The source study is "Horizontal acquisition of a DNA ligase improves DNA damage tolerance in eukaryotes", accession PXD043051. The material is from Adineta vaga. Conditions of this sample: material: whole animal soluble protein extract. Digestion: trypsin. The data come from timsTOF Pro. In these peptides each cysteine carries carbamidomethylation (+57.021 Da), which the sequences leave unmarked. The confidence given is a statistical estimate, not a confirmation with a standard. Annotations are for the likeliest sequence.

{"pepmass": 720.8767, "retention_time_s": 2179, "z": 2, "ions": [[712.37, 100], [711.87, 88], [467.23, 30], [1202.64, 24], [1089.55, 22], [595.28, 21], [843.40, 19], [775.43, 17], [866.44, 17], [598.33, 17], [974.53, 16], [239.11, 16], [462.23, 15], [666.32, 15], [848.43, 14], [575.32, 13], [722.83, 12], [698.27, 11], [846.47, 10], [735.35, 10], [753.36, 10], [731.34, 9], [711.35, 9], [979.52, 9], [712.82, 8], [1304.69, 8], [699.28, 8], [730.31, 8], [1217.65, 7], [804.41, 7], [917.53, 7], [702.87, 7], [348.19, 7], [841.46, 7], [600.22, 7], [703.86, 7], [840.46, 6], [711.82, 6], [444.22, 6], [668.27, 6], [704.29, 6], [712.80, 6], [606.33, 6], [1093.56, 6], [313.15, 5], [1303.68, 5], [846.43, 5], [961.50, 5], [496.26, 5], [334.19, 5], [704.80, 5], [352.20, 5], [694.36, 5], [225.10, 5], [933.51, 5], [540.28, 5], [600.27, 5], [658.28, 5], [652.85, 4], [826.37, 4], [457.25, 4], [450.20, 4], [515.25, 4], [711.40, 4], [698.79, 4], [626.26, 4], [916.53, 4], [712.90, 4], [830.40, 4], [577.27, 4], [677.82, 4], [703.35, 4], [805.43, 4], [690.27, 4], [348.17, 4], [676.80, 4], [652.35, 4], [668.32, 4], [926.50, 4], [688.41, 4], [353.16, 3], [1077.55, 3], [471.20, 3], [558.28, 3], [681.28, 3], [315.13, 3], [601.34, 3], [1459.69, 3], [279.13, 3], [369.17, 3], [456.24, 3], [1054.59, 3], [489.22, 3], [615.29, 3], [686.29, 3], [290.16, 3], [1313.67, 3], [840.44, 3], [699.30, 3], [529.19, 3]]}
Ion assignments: y3 348.19; y4 462.23; y5 575.32; y7 775.43; y8 846.47; y10 974.53; y11 1089.55; y12 1202.64; y13 1303.68; y13++ 652.35; b2 239.11; b3 352.20; b4 467.23; b6 595.28; b7 666.32; b8 753.36; b9 866.44; b10 979.52; b11 1093.56; y4-H2O 444.22; y5-NH3 558.28; b3-H2O 334.19; b6-H2O 577.27; b8-H2O 735.35; b9-H2O 848.43; b10-H2O 961.50; parent-H2O++ 711.87; parent-NH3++ 712.37; int DGAA 315.13; y13++ M+1 652.85; y13 M+1 1304.69
Proposed sequence: HTLDGAASLLNSNK
Reliability: 50%
Also possible: HTLDGAASLINSNK (50%)
I/L variants: identical fragment masses.
Neutral mass: 1439.739 Da